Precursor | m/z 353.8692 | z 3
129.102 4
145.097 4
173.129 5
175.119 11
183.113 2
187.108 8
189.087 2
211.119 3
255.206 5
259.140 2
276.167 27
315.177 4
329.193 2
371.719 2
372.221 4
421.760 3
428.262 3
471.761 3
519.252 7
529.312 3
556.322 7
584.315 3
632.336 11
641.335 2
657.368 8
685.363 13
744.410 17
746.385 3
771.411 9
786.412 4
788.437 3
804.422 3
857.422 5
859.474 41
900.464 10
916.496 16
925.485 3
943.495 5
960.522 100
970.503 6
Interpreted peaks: 175.119 y(1), 276.167 y(2), 519.252 y(4), 632.336 y(5), 788.437 y(6), 859.474 y(7), 960.522 y(8), 428.262 b(4), 259.140 y(2)-NH3, 771.411 y(6)-NH3, 943.495 y(8)-NH3, 471.761 y(8)-H2O(2+), 183.113 b(2)-H2O, 173.129 a(2), 329.193 internal TAR
Peptide matches:
* VTARINETR - confident, 99%
Modified residues: none
Monoisotopic mass: 1058.5833 Da
Precursor error: +2.4 ppm
Explained intensity: 62%
Stretches of unproven order: N6-E7

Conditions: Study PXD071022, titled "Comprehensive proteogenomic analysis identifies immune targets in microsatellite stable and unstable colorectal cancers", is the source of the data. organism=Homo sapiens. Enzyme: none (no digestion step). Acquisition was done on Orbitrap Ascend.